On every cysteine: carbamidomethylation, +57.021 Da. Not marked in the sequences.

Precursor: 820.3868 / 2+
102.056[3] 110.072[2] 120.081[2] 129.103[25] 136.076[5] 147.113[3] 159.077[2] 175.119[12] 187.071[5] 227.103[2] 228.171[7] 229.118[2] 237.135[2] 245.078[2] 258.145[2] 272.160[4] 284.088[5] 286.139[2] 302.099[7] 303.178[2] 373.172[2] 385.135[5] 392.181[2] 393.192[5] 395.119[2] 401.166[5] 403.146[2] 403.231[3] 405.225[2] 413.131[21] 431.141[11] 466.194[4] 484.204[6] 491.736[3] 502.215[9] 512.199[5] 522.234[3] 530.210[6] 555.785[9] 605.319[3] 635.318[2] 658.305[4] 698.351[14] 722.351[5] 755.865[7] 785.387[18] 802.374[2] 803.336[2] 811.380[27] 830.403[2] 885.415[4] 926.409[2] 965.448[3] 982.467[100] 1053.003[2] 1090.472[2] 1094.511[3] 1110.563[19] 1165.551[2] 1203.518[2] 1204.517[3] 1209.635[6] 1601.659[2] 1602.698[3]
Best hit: EN(+0.98)GEVKPYSIEMSR
Conf.: very high
Mods: deamidation on N2; Monoisotopic mass: 1638.7559 Da; Protein: COMM domain-containing protein 8 (COMMD8, Q9NX08); Residues: 149-162; Residues the ladder does not order: M12-S13
Fragment matches:
mz,ion
102.056,a1
136.076,Y immonium
159.077,GE-CO internal
175.119,y1
187.071,GE internal
228.171,VK internal
229.118,EV internal
245.078,b2
284.088,b3-H2O
286.139,GEV internal
302.099,b3
393.192,y3
401.166,N(+0.98)GEV internal
403.146,a4
413.131,b4-H2O
431.141,b4
491.736,y8 2+
502.215,a5
512.199,b5-H2O
522.234,y4
530.210,b5
555.785,y9 2+
605.319,y10 2+
635.318,y5
658.305,b6
698.351,y12 2+
722.351,y6
755.865,y13 2+
811.380,p-H2O 2+
885.415,y7
965.448,y8-NH3
982.467,y8
1110.563,y9
1209.635,y10

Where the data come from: Sample from Homo sapiens. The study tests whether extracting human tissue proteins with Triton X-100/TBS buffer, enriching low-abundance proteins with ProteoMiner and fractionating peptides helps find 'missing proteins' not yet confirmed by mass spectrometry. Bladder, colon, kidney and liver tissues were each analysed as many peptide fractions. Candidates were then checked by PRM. Sample conditions: material: bladder tissue; method: LC-MS/MS, Q Exactive HF. The proteins had been digested by trypsin. Acquired with HCD fragmentation.